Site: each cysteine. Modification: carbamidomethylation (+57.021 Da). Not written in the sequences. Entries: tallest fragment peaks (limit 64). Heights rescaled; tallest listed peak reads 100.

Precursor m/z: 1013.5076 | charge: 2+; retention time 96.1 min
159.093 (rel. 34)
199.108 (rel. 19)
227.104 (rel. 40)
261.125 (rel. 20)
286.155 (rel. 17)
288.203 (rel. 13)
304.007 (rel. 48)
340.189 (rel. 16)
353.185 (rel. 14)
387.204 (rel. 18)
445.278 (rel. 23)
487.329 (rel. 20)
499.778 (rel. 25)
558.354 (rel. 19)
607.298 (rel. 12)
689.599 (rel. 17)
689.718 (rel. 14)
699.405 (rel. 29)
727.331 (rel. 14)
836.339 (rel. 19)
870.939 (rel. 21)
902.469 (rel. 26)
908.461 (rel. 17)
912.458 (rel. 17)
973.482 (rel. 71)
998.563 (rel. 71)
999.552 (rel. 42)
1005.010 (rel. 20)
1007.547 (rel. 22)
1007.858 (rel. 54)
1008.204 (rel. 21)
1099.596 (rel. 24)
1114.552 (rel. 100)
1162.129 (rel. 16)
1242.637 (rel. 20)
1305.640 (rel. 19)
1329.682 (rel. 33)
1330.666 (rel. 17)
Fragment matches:
ion	m/z
y2 +LR	288.203
y7	902.469
y9 +PD	1114.552
y10 +K	1242.637
y11 +S	1329.682
y14^2 +TYF	870.939
b2 +WV	286.155
b3 +T	387.204
b7	912.458
parent-NH3^2	1005.010
imm W	159.093
Peptide: WVTYFSKPDIDAWELR 45%; or WVTYFSKPDLDAWELR 45%
Leucine and isoleucine cannot be told apart here.

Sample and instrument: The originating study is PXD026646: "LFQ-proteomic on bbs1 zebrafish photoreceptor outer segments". The sample analysed here came from Danio rerio. Outer segments isolated from dissected retinae, sucrose gradient enrichment, iST kit digestion (trypsin), iRT spike-in; nanoLC C18 (M-Class) on Q Exactive HF-X, DDA top20 HCD, label-free quantification. The protease used was trypsin. Ions fragmented via HCD.